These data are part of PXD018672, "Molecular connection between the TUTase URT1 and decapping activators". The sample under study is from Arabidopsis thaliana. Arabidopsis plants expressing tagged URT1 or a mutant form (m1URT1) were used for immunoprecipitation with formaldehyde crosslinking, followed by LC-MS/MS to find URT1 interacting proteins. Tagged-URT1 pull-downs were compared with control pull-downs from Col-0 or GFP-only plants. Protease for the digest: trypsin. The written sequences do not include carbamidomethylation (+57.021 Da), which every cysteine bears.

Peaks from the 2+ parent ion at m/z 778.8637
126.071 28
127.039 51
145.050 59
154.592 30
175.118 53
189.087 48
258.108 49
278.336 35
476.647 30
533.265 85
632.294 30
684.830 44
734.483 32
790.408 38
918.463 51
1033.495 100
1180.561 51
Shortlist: {"STSTFDQEKTQER": "high, 99%"}
Mods: none
Chemical formula: C63H101N19O27
Calculated monoisotopic mass: 1555.7114 Da
Error: +0.9 ppm
Share of listed intensity explained: 67%
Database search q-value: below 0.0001
Source protein: Chaperonin CPN60-like 2, mitochondrial (At3g13860, Q93ZM7)
Location: 386-398
Order taken from the database: S1-T2, S3-T4, E8-K9, T10-E12
Peak assignments:
m/z 1033.495: y8
m/z 533.265: y4
m/z 175.118: y1
m/z 918.463: y7
m/z 1180.561: y9
m/z 258.108: b3-H2O
m/z 189.087: b2
m/z 684.830: y11²⁺
m/z 790.408: y6
m/z 632.294: y10-H2O²⁺